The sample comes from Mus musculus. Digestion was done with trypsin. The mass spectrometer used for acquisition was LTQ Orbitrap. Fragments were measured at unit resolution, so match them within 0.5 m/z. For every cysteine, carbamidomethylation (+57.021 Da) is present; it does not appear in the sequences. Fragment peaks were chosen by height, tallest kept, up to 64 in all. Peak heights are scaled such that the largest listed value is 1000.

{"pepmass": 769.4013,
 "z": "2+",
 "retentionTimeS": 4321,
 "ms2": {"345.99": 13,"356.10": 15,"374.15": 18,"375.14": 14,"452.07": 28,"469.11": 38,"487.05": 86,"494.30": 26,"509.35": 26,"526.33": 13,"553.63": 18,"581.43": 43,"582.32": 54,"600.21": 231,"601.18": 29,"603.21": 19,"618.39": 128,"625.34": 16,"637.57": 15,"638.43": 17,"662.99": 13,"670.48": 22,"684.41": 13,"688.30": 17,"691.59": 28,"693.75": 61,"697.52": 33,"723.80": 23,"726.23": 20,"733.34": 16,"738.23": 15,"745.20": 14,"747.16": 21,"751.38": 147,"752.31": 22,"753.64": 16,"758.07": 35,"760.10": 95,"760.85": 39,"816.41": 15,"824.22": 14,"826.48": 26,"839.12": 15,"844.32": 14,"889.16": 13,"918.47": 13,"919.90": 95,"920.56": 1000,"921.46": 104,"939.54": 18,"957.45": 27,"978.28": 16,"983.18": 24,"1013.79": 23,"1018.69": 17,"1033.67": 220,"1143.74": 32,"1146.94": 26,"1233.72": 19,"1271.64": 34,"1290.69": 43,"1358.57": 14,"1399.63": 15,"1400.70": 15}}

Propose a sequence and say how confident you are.
SCGSLLPELSLAER(+6.02)
Estimated confidence: very strong
Also possible: none close

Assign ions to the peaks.
494.30 y4; 581.43 y5; 600.21 b6-H2O; 601.18 b6-H2O+i; 618.39 b6; 697.52 b7-H2O; 760.10 p-H2O^2; 826.48 b8-H2O; 920.56 y8; 921.46 y8+i; 957.45 b9; 1033.67 y9; 1290.69 y12